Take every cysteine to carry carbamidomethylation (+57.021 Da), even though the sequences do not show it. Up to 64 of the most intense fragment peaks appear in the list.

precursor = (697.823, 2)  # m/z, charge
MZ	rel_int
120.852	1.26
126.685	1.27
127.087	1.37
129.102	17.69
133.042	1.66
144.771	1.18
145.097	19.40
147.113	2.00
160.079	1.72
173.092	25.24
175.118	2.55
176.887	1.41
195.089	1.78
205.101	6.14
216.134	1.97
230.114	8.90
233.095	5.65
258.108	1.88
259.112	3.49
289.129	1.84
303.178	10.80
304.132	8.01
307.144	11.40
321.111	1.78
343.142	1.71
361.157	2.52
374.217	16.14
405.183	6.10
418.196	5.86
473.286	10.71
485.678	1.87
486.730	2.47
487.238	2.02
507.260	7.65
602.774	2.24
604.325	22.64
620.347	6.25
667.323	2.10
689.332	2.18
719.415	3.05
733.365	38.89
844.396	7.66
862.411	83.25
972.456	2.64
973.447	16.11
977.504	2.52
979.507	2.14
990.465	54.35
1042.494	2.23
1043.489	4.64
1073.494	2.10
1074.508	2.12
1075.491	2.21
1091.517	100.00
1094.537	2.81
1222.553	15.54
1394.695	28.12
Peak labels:
m/z 175.118: y1
m/z 303.178: y3
m/z 374.217: y4
m/z 473.286: y5
m/z 604.325: y6
m/z 733.365: y7
m/z 862.411: y8
m/z 990.465: y9
m/z 1091.517: y10
m/z 1222.553: y11
m/z 173.092: b2
m/z 304.132: b3
m/z 405.183: b4
m/z 844.396: y8-H2O
m/z 972.456: y9-H2O
m/z 973.447: y9-NH3
m/z 486.730: y9-H2O^2
m/z 1073.494: y10-H2O
m/z 1074.508: y10-NH3
m/z 602.774: y11-H2O^2
m/z 145.097: a2
m/z 205.101: int(MT-CO)
m/z 230.114: int(TQ)
m/z 233.095: int(MT)
m/z 258.108: int(QE)
m/z 343.142: int(MTQ-H2O)
m/z 361.157: int(MTQ)
Best hit: TAMTQEEMVAGAR [0.99]
Molecular formula: C55H95N17O21S2
Bond coverage: 10 of 12
Cleavage: one end was not made by the enzyme

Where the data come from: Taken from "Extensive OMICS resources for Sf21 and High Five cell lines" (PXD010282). The study's record names Spodoptera frugiperda and Trichoplusia ni. Sample conditions: strain: High Five; material: cells; extract: tryptic peptides, high pH reversed-phase prefractionated; method: MaxQuant Andromeda peak list, HCD FTMS. For digestion, trypsin was used. Multiply charged fragments may be listed at their singly charged m/z, since the data were charge-deconvoluted.